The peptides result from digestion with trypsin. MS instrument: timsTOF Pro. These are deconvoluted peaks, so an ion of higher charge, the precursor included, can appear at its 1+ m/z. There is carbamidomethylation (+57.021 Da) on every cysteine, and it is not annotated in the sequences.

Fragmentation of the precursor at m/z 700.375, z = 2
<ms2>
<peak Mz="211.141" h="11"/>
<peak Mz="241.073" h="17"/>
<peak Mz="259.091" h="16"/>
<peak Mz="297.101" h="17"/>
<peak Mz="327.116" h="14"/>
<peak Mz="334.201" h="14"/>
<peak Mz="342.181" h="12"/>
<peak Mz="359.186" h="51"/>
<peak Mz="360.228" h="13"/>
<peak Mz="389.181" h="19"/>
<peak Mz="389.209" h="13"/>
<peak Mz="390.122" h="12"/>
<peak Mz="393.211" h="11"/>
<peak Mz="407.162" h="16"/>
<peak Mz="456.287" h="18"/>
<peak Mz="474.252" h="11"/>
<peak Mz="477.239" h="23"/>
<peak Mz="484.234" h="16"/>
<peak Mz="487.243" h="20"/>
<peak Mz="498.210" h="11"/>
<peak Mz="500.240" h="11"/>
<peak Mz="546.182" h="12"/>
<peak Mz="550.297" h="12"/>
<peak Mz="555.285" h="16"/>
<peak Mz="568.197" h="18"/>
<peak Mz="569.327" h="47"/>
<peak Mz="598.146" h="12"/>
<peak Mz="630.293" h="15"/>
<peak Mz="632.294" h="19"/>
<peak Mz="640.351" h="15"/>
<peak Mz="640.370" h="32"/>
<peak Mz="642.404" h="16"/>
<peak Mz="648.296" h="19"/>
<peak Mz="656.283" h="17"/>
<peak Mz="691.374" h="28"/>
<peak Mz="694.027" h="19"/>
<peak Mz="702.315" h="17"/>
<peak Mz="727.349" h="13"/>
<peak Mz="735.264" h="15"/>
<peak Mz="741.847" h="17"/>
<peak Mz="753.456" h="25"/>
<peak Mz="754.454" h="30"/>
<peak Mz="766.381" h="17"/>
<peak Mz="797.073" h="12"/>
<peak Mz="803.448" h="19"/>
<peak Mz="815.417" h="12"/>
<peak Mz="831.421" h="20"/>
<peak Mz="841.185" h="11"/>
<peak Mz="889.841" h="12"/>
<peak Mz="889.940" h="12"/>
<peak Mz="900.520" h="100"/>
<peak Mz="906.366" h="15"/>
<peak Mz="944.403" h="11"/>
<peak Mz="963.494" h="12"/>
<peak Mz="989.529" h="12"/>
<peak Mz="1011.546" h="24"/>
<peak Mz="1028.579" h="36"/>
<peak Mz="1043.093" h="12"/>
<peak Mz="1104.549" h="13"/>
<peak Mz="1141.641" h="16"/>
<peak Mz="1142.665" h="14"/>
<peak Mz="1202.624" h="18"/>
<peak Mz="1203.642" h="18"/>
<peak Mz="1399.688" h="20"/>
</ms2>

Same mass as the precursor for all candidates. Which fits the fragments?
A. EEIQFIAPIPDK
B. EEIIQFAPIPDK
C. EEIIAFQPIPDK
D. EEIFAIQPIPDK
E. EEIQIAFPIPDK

(A)
b and y ions that find a matching peak: 10 for A, 7 for B, 6 for C, 6 for D and 8 for E.

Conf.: very strong
Ion assignments: b2+ 259.091 | y3+ 359.186 | b4+ 500.240 | y5+ 569.327 | y6+ 640.370 | p-H2O++ 691.374 | y7+ 753.456 | b7+ 831.421 | y8+ 900.520 | y9-NH3+ 1011.546 | y9+ 1028.579 | y10+ 1141.641